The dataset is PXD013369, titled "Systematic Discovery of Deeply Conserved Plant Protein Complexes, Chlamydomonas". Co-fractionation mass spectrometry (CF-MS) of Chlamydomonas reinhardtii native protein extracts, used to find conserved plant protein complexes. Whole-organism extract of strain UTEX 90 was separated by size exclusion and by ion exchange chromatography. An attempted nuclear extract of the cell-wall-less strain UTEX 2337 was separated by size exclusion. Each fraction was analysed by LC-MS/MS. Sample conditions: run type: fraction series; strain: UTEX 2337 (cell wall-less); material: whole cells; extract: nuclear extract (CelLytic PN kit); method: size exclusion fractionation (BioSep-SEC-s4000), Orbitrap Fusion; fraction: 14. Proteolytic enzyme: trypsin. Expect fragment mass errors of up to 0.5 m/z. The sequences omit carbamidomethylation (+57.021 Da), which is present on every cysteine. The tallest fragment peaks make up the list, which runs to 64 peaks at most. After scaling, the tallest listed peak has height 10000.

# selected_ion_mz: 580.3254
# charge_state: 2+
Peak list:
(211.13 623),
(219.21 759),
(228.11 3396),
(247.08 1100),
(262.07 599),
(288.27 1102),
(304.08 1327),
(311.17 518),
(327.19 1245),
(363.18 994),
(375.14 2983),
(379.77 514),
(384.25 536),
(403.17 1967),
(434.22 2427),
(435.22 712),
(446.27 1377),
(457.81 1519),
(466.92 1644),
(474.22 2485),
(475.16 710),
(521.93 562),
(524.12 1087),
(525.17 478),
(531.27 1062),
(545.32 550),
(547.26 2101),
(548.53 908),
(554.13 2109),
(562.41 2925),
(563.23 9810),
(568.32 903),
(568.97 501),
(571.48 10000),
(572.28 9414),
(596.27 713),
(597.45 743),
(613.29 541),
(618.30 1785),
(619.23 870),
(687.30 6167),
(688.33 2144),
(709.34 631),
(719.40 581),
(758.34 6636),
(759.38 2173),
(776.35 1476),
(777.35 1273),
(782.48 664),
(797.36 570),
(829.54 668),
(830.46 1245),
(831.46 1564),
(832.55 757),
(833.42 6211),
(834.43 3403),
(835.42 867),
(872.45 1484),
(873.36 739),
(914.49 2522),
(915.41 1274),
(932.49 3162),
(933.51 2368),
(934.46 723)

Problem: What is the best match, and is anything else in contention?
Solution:
- LNVGGTALATSR - very strong, 99%

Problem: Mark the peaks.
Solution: b2-NH3 = 211.13, b2 = 228.11, y2 = 262.07, b3 = 327.19, y3 = 363.18, b4 = 384.25, y4 = 434.22, y4 isotope = 435.22, y10^2 = 466.92, y5 = 547.26, precursor-H2O^2 = 571.48, b7-NH3 = 596.27, b7 = 613.29, y6 = 618.30, y6 isotope = 619.23, b8-NH3 = 709.34, y7 = 719.40, y8 = 776.35, b9 = 797.36, y9 = 833.42, y9 isotope = 834.43, y10-H2O = 914.49, y10-H2O isotope = 915.41, y10 = 932.49, y10 isotope = 933.51